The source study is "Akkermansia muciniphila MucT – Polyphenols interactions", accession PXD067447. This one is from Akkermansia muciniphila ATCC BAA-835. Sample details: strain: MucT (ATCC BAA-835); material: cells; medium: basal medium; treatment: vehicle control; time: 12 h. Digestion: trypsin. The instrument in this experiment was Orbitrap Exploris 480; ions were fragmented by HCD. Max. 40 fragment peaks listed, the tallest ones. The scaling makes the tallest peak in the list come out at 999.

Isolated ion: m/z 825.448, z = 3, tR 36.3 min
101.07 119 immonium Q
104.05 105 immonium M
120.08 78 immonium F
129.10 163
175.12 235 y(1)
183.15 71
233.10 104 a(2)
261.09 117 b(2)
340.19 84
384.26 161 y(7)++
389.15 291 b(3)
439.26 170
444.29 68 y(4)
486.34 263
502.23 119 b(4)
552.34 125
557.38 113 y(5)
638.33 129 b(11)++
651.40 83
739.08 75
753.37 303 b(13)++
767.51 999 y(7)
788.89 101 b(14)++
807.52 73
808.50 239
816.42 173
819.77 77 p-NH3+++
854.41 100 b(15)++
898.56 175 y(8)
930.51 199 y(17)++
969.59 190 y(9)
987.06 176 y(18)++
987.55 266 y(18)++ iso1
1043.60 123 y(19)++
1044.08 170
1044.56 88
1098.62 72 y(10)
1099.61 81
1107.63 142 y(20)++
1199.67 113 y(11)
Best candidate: MEQILGRKFGDTEAMPLLVAVR
Probability: 0.99
Chemical formula: C109H184N30O31S2; Theoretical neutral mass: 2473.3185 Da; Share of listed intensity explained: 72%; Bond coverage: 12 of 21; Precursor neutral mass: 2473.322 Da